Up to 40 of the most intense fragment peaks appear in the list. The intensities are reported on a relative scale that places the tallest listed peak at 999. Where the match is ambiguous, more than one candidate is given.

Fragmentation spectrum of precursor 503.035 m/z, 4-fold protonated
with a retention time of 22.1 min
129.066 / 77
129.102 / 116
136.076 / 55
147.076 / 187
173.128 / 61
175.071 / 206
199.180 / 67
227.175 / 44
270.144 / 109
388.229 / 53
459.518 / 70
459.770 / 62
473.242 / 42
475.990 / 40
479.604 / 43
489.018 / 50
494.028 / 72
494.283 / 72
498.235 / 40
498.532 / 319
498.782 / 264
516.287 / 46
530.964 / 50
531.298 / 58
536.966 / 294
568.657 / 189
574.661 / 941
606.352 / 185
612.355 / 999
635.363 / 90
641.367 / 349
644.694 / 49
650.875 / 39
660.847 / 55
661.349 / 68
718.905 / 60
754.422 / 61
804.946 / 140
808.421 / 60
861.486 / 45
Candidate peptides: {"SSILTAHKIIHSGEKPYK": "90%"}
Mods: none | Formula: C91H149N25O26 | Bond coverage: 8 of 17 | Order not fixed by the main ion series: H7-I10, S12-K18
Ions assigned: [(808.421, "y7+"), (270.144, "y7+++"), (473.242, "y8++"), (718.905, "y12++"), (479.604, "y12+++"), (754.422, "y13++"), (804.946, "y14++"), (536.966, "y14+++"), (861.486, "y15++"), (574.661, "y15+++"), (612.355, "y16+++"), (459.518, "y16++++"), (641.367, "y17+++"), (175.071, "b2+"), (129.102, "y1-H2O+"), (147.076, "a2+"), (498.532, "precursor-H2O++++"), (498.782, "precursor-NH3++++"), (199.180, "internal IL-CO"), (227.175, "internal IL"), (136.076, "Y immonium"), (459.770, "y16++++ 13C")]

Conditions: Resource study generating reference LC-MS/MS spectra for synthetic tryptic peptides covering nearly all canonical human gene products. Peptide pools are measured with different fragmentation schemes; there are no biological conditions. The experiment used HCD for fragmentation. The sample consists of synthetic peptides.